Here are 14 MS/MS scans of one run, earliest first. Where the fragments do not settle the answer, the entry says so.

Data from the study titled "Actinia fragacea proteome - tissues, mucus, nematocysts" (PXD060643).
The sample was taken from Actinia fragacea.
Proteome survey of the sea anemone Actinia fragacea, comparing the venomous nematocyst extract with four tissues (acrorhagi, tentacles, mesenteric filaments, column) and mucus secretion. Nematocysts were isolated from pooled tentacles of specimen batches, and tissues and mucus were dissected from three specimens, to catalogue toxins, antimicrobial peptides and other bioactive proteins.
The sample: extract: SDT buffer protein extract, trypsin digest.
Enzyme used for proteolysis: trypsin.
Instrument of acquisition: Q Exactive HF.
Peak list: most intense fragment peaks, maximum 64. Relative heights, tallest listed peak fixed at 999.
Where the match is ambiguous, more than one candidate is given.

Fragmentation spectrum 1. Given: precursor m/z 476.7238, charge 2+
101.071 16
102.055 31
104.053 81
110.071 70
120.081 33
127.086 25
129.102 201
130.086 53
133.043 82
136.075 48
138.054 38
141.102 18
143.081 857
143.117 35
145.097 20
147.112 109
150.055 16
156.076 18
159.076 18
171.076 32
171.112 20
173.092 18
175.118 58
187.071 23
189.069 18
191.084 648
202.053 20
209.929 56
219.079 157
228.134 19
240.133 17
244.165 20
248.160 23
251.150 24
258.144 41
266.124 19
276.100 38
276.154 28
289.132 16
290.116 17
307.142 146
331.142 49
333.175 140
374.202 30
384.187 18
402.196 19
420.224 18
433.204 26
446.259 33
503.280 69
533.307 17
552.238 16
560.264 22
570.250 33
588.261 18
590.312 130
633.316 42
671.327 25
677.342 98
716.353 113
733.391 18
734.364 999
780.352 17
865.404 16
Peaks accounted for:
175.118	y1
633.316	y5
734.364	y6
865.404	y7
219.079	b2
716.353	y6-H2O
191.084	a2
102.055	imm. E
104.053	imm. M
Proposed sequence: SMTISEER
Chance of being right: 80%
Alternative assignments: n/a
Precursor neutral mass: 951.433 Da

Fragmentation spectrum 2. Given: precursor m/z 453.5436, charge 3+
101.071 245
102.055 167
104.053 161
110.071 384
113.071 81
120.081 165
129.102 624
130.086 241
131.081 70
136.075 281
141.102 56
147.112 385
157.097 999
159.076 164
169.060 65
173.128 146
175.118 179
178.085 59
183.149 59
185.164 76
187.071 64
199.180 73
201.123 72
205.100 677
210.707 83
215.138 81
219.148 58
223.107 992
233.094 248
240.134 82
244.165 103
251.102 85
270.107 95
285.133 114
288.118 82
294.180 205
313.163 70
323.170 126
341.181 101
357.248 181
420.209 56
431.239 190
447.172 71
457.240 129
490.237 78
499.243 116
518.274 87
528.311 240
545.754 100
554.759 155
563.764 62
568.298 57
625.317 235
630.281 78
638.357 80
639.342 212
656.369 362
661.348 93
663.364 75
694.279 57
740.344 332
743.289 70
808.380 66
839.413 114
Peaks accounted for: no ion series assigned
Proposed sequence: unidentified
Precursor neutral mass: 1357.609 Da

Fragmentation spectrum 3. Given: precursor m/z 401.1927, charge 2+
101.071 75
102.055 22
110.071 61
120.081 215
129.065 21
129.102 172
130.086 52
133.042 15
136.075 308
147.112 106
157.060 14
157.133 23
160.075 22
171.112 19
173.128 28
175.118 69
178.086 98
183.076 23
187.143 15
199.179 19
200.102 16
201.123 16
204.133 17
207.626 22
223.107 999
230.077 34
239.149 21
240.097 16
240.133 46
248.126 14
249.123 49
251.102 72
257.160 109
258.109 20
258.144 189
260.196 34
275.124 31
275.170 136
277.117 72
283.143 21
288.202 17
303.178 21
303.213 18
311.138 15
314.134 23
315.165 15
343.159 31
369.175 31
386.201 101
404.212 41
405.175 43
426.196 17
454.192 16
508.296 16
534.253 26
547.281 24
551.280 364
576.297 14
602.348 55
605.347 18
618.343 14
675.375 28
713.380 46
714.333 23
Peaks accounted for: no ion series assigned
Proposed sequence: unknown
Precursor neutral mass: 800.371 Da

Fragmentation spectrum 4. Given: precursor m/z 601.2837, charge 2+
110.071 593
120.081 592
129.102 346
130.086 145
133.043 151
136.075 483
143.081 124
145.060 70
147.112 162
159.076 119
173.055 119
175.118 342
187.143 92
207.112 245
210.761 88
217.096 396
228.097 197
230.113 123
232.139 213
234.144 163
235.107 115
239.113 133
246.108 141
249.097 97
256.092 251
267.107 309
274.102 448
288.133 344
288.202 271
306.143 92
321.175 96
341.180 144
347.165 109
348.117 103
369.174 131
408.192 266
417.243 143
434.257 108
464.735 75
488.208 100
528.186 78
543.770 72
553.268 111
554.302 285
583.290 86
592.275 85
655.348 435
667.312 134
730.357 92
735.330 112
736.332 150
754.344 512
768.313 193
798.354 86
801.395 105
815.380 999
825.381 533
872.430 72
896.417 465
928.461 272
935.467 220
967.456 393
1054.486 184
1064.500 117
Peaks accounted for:
147.112	y1
234.144	y2
321.175	y3
434.257	y4
935.467	y9
1064.500	y10
267.107	b2
768.313	b7
129.102	y1-H2O
130.086	y1-NH3
249.097	b2-H2O
239.113	a2
592.275	parent-H2O 2+
110.071	imm. H
Proposed sequence: HEGSLEDLSSK
Chance of being right: 85%
Alternative assignments: n/a
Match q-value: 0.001
Precursor neutral mass: 1200.553 Da
Residues the ladder does not order: G3-D7

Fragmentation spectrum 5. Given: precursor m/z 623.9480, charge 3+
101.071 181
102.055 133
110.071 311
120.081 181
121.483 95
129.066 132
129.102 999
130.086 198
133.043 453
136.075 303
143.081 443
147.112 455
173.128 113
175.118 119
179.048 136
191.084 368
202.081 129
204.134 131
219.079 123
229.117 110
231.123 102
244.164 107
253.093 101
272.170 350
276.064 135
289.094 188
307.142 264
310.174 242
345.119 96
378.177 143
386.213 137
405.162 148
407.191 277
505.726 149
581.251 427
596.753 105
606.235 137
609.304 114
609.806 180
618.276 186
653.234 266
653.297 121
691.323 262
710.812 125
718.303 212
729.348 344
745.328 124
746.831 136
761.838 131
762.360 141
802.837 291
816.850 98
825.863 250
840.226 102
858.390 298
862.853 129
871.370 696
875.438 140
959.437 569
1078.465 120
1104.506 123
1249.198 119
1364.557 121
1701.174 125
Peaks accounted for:
147.112	y1
307.142	y2
378.177	y3
653.234	y5
745.328	y12 2+
802.837	y13 2+
871.370	y14 2+
581.251	y14 3+
1104.506	b9
609.304	b10 2+
746.831	b12 2+
129.102	y1-H2O
130.086	y1-NH3
862.853	y14-NH3 2+
618.276	parent-NH3 3+
110.071	imm. H
133.043	imm. C(cam)
136.075	imm. Y
Proposed sequence: KHDRPGYSYIC[Carbamidomethyl]DAC[Carbamidomethyl]K
Chance of being right: 95%
Alternative assignments: n/a
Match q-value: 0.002
Precursor neutral mass: 1868.822 Da
Residues the ladder does not order: R4-Y9, C11-D12

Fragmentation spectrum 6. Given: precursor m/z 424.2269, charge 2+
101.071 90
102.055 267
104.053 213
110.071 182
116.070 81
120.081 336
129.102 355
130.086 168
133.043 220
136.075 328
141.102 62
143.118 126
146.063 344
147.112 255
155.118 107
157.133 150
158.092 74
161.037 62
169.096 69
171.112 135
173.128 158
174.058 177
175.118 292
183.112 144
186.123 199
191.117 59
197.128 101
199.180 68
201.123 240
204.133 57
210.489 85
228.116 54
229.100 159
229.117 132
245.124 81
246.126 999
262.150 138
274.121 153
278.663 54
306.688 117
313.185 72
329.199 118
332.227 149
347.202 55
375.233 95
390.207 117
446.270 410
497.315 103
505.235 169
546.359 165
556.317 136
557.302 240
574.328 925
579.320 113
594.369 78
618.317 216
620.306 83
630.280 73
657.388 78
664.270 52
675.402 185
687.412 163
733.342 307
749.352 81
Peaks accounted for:
175.118	y1
262.150	y2
375.233	y3
313.185	b4
158.092	y1-NH3
245.124	y2-NH3
101.071	a2
133.043	imm. C(cam)
Proposed sequence: AGALC[Carbamidomethyl]LSR
Chance of being right: 65%
Alternative assignments: n/a
Precursor neutral mass: 846.439 Da

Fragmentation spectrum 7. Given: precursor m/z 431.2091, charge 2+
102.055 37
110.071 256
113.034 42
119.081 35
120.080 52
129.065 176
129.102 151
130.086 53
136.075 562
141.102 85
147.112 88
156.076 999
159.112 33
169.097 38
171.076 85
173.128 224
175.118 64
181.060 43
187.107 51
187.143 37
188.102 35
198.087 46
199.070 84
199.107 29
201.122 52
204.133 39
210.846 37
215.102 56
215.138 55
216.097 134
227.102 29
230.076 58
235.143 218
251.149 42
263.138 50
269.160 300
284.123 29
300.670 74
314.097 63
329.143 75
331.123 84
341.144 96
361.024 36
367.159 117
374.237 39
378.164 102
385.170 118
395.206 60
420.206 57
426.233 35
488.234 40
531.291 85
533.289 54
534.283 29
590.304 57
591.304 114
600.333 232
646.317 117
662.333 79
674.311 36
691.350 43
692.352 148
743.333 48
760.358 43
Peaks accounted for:
147.112	y1
204.133	y2
531.291	y5
646.317	y6
760.358	y8
216.097	b3
331.123	b4
129.102	y1-H2O
130.086	y1-NH3
187.107	y2-NH3
743.333	y8-NH3
198.087	b3-H2O
188.102	a3
Proposed sequence: TGGDVPMGK
Chance of being right: 75%
Alternative assignments: n/a
Precursor neutral mass: 860.404 Da

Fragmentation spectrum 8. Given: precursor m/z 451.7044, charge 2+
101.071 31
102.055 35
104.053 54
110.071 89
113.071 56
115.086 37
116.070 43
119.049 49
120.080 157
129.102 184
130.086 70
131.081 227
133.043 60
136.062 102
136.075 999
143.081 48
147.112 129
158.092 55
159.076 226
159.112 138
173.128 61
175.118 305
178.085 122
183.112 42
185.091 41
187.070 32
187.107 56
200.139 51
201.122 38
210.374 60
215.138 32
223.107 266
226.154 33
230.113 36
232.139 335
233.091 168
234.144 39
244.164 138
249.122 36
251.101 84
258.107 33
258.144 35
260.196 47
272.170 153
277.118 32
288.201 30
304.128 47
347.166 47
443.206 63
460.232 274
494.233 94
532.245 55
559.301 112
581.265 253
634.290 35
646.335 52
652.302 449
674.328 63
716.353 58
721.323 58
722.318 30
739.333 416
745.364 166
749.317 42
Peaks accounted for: no ion series assigned
Proposed sequence: unknown
Precursor neutral mass: 901.394 Da
Several fragments fit a peptide of similar m/z: SAADVPGMR, 2+, precursor 452.22. Ions: b2 159.076, y1 175.118, b3 230.113, y4 460.232, y5 559.301, y6 674.328, y7 745.364

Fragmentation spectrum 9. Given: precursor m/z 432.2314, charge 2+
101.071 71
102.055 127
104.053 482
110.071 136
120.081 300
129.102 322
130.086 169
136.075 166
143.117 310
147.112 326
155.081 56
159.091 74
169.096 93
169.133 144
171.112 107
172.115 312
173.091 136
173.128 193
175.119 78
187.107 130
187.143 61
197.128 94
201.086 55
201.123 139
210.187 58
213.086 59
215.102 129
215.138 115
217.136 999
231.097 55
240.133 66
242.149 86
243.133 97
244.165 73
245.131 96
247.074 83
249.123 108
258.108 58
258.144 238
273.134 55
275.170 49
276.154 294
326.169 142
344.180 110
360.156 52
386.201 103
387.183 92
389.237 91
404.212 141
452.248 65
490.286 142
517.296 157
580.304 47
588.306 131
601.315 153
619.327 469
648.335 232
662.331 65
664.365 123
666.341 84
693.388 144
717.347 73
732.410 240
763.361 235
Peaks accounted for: no ion series assigned
Proposed sequence: unidentified
Precursor neutral mass: 862.448 Da

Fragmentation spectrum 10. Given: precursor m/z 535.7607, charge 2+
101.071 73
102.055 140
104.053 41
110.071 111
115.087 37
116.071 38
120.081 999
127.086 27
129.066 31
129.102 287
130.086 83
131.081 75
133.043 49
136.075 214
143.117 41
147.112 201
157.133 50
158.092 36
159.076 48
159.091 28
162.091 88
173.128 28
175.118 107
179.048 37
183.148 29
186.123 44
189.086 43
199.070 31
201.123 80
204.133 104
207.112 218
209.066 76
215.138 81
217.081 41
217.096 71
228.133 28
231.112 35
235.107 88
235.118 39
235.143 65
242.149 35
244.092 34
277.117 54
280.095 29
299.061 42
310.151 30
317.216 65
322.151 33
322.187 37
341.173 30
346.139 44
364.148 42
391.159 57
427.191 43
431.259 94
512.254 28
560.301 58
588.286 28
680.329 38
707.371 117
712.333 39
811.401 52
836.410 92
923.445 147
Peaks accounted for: no ion series assigned
Proposed sequence: unknown
Precursor neutral mass: 1069.507 Da

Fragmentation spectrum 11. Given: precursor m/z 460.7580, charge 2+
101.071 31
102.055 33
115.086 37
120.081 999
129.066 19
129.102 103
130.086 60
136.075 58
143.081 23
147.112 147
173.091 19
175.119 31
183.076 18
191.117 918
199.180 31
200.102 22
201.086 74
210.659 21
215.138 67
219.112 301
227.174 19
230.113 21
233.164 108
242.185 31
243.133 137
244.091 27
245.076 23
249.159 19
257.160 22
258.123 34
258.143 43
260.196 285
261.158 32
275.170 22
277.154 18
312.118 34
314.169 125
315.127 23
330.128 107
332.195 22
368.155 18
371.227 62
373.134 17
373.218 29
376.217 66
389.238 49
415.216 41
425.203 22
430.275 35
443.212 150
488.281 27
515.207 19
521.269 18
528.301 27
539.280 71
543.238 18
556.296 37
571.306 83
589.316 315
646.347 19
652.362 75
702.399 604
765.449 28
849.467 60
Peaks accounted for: no ion series assigned
Proposed sequence: no reliable match
Precursor neutral mass: 919.501 Da

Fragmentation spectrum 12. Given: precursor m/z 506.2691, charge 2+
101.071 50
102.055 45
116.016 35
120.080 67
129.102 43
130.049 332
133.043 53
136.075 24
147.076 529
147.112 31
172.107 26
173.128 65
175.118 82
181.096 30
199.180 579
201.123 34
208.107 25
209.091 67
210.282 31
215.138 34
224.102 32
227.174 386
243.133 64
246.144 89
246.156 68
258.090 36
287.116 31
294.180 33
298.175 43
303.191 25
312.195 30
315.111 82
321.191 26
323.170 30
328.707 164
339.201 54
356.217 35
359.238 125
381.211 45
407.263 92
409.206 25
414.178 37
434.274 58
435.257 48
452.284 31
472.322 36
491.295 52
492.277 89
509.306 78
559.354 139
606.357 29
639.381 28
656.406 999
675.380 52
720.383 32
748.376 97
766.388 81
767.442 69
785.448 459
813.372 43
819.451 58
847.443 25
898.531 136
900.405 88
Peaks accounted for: no ion series assigned
Proposed sequence: unassigned
Precursor neutral mass: 1010.524 Da

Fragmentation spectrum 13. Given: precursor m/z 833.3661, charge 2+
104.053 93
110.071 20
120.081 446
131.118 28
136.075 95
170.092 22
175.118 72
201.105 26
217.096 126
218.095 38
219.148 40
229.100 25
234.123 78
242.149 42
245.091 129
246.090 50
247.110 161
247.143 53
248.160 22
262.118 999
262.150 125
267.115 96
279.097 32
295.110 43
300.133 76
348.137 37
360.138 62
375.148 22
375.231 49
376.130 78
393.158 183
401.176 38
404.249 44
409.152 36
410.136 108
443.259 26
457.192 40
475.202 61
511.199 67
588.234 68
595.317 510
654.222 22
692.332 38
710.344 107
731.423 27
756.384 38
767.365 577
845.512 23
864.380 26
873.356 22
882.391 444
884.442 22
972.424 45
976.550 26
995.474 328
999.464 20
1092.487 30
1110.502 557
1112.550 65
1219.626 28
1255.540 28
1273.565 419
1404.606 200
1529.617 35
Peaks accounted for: no ion series assigned
Proposed sequence: none found
Precursor neutral mass: 1664.718 Da

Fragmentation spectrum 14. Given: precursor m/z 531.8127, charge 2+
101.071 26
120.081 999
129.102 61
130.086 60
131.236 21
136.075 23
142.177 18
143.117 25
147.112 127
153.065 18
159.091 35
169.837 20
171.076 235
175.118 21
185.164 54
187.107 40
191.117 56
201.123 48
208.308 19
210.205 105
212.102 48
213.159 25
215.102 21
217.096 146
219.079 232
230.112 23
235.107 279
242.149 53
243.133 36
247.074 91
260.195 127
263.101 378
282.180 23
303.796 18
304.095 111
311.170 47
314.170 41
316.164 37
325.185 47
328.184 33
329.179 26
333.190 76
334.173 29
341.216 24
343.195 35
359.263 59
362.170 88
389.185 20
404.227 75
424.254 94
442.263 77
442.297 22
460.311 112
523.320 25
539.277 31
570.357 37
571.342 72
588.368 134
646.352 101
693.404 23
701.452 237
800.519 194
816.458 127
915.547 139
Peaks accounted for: no ion series assigned
Proposed sequence: unidentified
Precursor neutral mass: 1061.611 Da